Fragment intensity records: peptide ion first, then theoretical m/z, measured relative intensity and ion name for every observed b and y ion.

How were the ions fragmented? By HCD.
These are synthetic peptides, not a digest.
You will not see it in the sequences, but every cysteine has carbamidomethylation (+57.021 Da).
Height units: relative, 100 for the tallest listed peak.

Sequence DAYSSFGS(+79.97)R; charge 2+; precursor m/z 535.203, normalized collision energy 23
175.119 11 y1
187.071 31 b2
350.135 27 b3
399.139 6 y3
437.167 17 b4
442.171 61 y7(2+)
546.207 23 y4
633.239 46 y5
720.271 100 y6
883.335 40 y7

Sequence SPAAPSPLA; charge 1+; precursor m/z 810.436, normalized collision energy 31
185.092 13 b2
256.129 39 b3
300.192 100 y3
327.166 33 b4
387.224 10 y4
424.219 9 b5
484.277 82 y5
511.251 13 b6
555.314 15 y6

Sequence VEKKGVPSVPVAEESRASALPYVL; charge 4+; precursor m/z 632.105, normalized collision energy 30
132.102 25 y1
229.118 3 b2
231.170 27 y2
462.779 16 b9(2+)
485.308 2 b4
511.306 5 b10(2+)
560.840 8 b11(2+)
588.660 3 b17(3+)
596.358 6 b12(2+)
617.671 13 b18(3+)
641.350 27 b19(3+)
660.880 2 b13(2+)
679.044 12 b20(3+)
711.395 6 b21(3+)
725.401 3 b14(2+)
825.483 3 b8
846.968 1 b16(2+)
882.486 2 b17(2+)
924.551 27 b9
926.002 6 b18(2+)
961.521 85 b19(2+)
1018.063 100 b20(2+)
1148.121 9 b22(2+)

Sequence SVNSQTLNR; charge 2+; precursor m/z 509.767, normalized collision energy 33
175.119 8 y1
187.108 26 b2
289.162 9 y2
301.151 6 b3
388.183 2 b4
402.246 10 y3
503.294 32 y4
631.352 19 y5
718.384 39 y6
832.427 100 y7

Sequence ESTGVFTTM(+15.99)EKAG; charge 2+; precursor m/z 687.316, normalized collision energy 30
147.076 22 y2
217.082 9 b2
275.171 14 y3
318.130 2 b3
375.151 15 b4
404.214 9 y4
450.710 6 y8(2+)
474.219 10 b5
551.249 11 y5
579.279 5 y11(2+)
621.288 1 b6
652.297 22 y6
753.345 44 y7
900.413 100 y8
999.482 9 y9
1056.503 17 y10
1157.551 8 y11

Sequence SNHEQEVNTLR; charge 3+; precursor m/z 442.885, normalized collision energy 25
175.119 5 y1
252.150 2 y4(2+)
288.203 6 y2
298.625 4 b5(2+)
301.685 2 y5(2+)
339.141 2 b3
363.146 14 b6(2+)
389.251 20 y3
412.680 4 b7(2+)
468.184 6 b4
503.294 100 y4
563.286 1 y9(2+)
596.242 13 b5
602.362 16 y5
725.285 50 b6
731.405 4 y6
824.353 4 b7

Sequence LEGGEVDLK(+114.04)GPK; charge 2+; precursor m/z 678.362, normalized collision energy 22
243.134 41 b2
244.166 3 y2
300.155 7 b3
301.187 21 y3
357.177 4 b4
486.219 12 b5
500.277 3 y8(2+)
528.788 5 y9(2+)
543.325 8 y4
557.299 100 y10(2+)
585.288 8 b6
621.820 36 y11(2+)
656.409 11 y5
700.315 6 b7
771.436 34 y6
813.399 5 b8
870.504 30 y7
999.547 8 y8
1055.537 10 b9
1056.568 11 y9
1112.558 2 b10
1113.590 69 y10
1242.632 4 y11

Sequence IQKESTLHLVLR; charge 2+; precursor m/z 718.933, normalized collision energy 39
175.119 100 y1
242.150 32 b2
288.203 23 y2
370.245 6 b3
387.271 18 y3
499.287 11 b4
500.355 33 y4
598.362 16 y10(2+)
637.414 53 y5
750.498 26 y6
851.546 25 y7
938.578 86 y8
1050.594 10 b9
1067.621 90 y9
1195.716 55 y10

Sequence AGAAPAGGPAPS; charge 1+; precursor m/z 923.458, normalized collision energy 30
200.103 8 b3
203.103 56 y2
271.140 9 b4
274.140 2 y3
368.193 12 b5
371.193 15 y4
428.214 12 y5
439.230 11 b6
485.235 12 y6
496.251 15 b7
553.273 24 b8
556.273 3 y7
650.326 12 b9
653.325 100 y8
721.363 41 b10
724.362 13 y9
795.400 2 y10
818.416 4 b11

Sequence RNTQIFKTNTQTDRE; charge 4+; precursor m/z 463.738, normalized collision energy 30
148.060 9 y1
250.632 8 b4(2+)
260.622 3 y4(2+)
271.151 18 b2
304.162 18 y2
372.199 18 b3
375.175 1 y6(2+)
402.219 2 b10(3+)
419.188 23 y3
495.280 5 b8(2+)
500.258 69 b4
520.236 100 y4
546.768 11 y9(2+)
552.301 17 b9(2+)
602.825 10 b10(2+)
613.342 18 b5
620.302 16 y10(2+)
648.295 14 y5
676.844 7 y11(2+)
749.342 3 y6
760.410 15 b6
863.385 3 y7
888.505 2 b7
964.433 11 y8